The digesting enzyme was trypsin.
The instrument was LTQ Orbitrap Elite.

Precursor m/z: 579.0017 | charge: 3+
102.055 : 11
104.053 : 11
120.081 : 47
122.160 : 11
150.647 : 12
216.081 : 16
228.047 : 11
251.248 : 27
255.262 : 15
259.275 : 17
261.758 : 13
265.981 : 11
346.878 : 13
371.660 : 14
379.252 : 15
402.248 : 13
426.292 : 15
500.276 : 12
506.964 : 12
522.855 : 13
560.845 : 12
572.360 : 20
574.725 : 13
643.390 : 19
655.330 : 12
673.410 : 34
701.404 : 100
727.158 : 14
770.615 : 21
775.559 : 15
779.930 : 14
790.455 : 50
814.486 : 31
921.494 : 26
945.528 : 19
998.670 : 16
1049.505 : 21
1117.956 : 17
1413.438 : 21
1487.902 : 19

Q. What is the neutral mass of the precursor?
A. The value is 1733.983 Da, the product of (m/z − 1.00728) and 3.

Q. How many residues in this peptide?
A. The peptide has 12 residues.

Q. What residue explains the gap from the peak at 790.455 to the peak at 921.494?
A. Between the peaks lies a gap of 131.039, matching methionine (M), for which the residue mass is 131.040.

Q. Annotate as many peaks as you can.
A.
y3 402.248
y5 643.390
y6 790.455
y7 921.494
b3 572.360
b4 701.404
b5 814.486
b6 945.528
b2-H2O 426.292
a4 673.410
imm. E 102.055
imm. M 104.053
imm. F 120.081

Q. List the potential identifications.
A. [TMT6plex]-LTQELMFQLLNR
Confidence: 90%